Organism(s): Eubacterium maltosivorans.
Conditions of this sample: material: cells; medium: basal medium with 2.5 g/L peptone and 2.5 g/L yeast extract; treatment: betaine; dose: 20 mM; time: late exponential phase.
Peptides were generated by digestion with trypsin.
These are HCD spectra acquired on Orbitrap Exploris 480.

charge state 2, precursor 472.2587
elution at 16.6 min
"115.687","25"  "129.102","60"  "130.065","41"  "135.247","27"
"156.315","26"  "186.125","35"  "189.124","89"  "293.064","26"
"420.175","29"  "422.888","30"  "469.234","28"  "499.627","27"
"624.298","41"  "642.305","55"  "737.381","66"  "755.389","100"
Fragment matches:
| m/z | ion |
|---|---|
| 755.389 | b7 |
| 189.124 | y2 |
| 737.381 | b7-H2O |
| 642.305 | b6 |
| 624.298 | b6-H2O |
| 186.125 | b2 |
Ranked matches:
- GKTPEEILG, probability 90%
Share of listed intensity explained: 55%
Bonds covered: 3 of 8
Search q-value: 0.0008
Protein: Small ribosomal subunit protein uS5 (rpsE, A0A4P9CAI4)
Organism: Eubacterium maltosivorans
Neutral mass: 942.503 Da